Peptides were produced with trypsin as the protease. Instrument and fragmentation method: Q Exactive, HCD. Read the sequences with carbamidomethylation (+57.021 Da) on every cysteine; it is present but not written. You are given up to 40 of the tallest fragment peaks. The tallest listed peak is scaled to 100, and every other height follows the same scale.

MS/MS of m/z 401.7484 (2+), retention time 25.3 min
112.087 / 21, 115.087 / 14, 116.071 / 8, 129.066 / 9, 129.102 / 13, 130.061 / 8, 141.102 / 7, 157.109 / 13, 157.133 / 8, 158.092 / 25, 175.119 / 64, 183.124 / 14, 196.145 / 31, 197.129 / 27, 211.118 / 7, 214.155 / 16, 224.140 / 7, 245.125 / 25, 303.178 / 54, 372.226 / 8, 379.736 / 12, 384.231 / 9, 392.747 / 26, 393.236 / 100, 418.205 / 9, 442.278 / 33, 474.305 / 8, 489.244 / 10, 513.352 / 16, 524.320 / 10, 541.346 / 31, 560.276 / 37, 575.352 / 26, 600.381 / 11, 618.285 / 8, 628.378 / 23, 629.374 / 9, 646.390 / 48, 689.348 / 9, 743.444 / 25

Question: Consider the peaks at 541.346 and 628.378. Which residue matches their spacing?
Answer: Gap 87.032: serine (S), residue mass 87.032.

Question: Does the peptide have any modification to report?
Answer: None to report.

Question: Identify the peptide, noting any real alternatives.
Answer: RATIVSR
Probability correct: 0.99
Also possible: none in contention

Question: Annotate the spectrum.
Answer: 112.087: R-NH3 immonium; 157.109: y1-H2O; 158.092: y1-NH3; 175.119: y1; 211.118: b2-NH3; 245.125: y2-NH3; 392.747: precursor-H2O++; 393.236: precursor-NH3++; 442.278: b4; 474.305: y4; 513.352: a5; 524.320: b5-NH3; 541.346: b5; 575.352: y5; 600.381: a6; 628.378: b6; 646.390: y6